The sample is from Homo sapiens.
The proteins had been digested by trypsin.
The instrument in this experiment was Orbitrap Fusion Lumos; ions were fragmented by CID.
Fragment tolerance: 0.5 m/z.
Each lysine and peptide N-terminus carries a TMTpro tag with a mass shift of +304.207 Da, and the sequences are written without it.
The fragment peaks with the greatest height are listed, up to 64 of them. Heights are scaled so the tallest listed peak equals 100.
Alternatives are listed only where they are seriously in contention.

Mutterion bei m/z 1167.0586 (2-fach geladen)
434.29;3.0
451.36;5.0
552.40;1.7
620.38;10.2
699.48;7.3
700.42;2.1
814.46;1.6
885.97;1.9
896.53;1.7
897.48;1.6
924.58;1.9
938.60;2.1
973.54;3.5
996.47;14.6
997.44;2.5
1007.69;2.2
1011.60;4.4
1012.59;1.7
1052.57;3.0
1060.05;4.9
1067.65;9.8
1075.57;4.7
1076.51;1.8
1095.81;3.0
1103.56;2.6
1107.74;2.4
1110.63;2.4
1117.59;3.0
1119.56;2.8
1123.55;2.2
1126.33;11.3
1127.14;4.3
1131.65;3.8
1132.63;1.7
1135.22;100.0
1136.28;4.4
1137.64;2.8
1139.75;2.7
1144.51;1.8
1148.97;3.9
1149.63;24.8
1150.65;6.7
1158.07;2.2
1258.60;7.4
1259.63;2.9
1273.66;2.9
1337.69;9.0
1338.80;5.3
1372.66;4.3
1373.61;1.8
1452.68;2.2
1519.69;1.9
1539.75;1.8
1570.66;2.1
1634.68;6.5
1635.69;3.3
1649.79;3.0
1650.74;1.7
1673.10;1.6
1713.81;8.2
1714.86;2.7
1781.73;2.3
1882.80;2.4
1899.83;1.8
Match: EADSSSDYVNM[Oxidation]DFTK, very high, 99%
PTMs: oxidation on M11; Precursor mass error: +0.0 ppm; Intensity explained: 32%; Backbone bonds with an ion: 9 of 14; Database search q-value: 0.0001; Species: Homo sapiens; Stretches of unproven order: E1-D3, Y8-V9
Matched peaks: 451.36 y1, 552.40 y2, 699.48 y3, 814.46 y4, 1075.57 y6, 1337.69 y8, 1452.68 y9, 1713.81 y12, 620.38 b3, 996.47 b7, 1258.60 b9, 1372.66 b10, 1519.69 b11, 1634.68 b12, 1781.73 b13, 1882.80 b14, 1158.07 prec-H2O++, 700.42 y3 isotope, 997.44 b7 isotope, 1076.51 y6 isotope, 1259.63 b9 isotope, 1338.80 y8 isotope, 1373.61 b10 isotope, 1635.69 b12 isotope, 1714.86 y12 isotope